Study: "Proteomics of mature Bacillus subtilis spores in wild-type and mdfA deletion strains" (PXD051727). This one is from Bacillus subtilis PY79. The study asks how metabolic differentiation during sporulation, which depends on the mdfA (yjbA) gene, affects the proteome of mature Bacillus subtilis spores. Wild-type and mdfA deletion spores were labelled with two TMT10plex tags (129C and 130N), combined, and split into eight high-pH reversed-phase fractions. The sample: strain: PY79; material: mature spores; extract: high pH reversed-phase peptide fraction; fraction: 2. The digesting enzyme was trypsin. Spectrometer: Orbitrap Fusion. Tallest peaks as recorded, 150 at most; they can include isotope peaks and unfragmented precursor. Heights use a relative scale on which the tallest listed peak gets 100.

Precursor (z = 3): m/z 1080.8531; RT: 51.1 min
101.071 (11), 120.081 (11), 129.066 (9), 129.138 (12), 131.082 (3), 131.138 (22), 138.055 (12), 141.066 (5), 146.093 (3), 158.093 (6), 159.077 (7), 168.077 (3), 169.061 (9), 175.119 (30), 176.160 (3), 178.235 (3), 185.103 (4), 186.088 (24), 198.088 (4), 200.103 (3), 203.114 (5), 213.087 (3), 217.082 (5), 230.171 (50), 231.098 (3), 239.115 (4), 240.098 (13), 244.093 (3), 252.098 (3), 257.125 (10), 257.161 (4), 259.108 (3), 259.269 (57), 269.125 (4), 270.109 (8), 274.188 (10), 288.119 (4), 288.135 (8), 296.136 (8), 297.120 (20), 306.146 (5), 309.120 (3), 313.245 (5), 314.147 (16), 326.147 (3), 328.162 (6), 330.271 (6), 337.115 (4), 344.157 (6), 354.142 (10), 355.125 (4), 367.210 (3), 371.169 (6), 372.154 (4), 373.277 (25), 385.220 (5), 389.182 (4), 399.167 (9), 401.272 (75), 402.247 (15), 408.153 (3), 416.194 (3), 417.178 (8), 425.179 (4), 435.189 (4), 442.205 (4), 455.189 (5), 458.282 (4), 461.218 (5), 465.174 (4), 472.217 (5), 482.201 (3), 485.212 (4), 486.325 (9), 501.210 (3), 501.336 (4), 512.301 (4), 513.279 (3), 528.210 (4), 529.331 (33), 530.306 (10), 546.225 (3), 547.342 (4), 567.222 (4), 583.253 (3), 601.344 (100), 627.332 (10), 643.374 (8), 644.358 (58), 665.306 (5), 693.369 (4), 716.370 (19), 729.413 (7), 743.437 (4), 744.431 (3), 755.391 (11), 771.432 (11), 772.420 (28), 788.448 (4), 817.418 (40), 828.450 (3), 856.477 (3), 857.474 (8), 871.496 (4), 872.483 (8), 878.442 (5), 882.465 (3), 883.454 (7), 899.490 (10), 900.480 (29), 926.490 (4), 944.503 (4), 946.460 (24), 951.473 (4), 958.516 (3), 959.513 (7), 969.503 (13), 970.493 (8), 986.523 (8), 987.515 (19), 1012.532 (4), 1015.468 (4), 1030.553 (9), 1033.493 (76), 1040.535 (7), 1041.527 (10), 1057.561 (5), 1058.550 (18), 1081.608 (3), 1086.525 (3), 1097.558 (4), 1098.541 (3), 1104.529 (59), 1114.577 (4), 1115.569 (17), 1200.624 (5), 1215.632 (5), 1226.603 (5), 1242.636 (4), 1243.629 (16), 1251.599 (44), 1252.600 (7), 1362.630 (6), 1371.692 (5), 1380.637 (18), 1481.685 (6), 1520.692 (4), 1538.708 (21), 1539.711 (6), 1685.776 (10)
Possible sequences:
* [+229.1629]-K[+100.0160]QNQQSAAGQGQFGTEFASETDAQQVR - 0.90
Calculated mass: 3239.5282 Da
Mass error: +2.9 ppm
Cleavages seen: 19 of 26
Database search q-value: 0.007
Protein match: Small, acid-soluble spore protein gamma-type (P84585)
Observed mass: 3239.537 Da
Residues whose order the peaks leave open: Q2-Q4, Q5-A7, A8-G9, Q10-Q12
Matched peaks: 101.071 -> immonium Q; 120.081 -> immonium F; 129.138 -> tag reporter; 131.138 -> tag reporter; 158.093 -> y1-NH3; 175.119 -> y1; 200.103 -> int(AAG); 230.171 -> tag ion; 257.125 -> int(AGQ); 257.161 -> y2-NH3; 270.109 -> int(GTE-H2O); 274.188 -> y2; 288.119 -> int(GTE); 288.135 -> int(FGT-H2O); 306.146 -> int(FGT); 314.147 -> int(QGQ); 326.147 -> int(QQS-H2O); 328.162 -> int(AQQ); 344.157 -> int(QQS); 371.169 -> int(QNQ); 385.220 -> y3-NH3; 402.247 -> y3; 435.189 -> int(FGTE); 458.282 -> b1; 461.218 -> int(QGQF); 513.279 -> y4-NH3; 530.306 -> y4; 601.344 -> y5; 716.370 -> y6; 817.418 -> y7; 828.450 -> b4; 946.460 -> y8; 1033.493 -> y9; 1086.525 -> y10-H2O; 1104.529 -> y10; 1114.577 -> b7; 1242.636 -> b9; 1251.599 -> y11; 1252.600 -> y11 iso1; 1362.630 -> y12-H2O; 1380.637 -> y12; 1481.685 -> y13; 1520.692 -> y14-H2O; 1538.708 -> y14; 1539.711 -> y14 iso1; 1685.776 -> y15